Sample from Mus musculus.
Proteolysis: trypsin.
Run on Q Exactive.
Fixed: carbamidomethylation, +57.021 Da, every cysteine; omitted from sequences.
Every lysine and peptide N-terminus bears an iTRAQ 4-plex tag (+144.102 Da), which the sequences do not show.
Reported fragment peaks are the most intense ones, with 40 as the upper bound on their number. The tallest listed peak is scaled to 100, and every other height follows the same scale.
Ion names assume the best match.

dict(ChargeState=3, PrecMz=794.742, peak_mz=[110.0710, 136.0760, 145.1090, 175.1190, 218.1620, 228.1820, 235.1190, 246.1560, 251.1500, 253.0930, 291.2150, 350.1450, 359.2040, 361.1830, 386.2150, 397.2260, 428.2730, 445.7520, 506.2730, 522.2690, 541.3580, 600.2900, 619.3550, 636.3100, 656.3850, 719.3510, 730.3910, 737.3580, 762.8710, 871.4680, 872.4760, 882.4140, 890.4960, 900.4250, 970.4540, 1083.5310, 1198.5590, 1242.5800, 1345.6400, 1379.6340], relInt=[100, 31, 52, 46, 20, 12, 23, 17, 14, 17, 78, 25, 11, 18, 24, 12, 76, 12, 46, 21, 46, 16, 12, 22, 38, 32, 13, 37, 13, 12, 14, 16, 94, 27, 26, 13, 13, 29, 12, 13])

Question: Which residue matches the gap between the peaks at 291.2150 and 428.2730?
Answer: Here the gap is 137.0580, a match for histidine (H) with its residue mass of 137.0589.

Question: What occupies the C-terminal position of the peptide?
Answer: K, that is, lysine.

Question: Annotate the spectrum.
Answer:
291.2150: y1
428.2730: y2
541.3580: y3
656.3850: y4
397.2260: y5^2
890.4960: y6
445.7520: y6^2
246.1560: b1
522.2690: b3
636.3100: b4
737.3580: b5
900.4250: b6
1242.5800: b9
1379.6340: b10
719.3510: b5-H2O
882.4140: b6-H2O
218.1620: a1
235.1190: int PH
251.1500: int HL
253.0930: int DH
350.1450: int PHD
600.2900: int PHDIH
110.0710: imm. H
136.0760: imm. Y
145.1090: cleaved tag

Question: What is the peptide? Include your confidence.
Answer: TFENTYLNDHLPHDIHK [0.99]

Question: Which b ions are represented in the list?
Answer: b1, b3, b4, b5, b6, b9 and b10.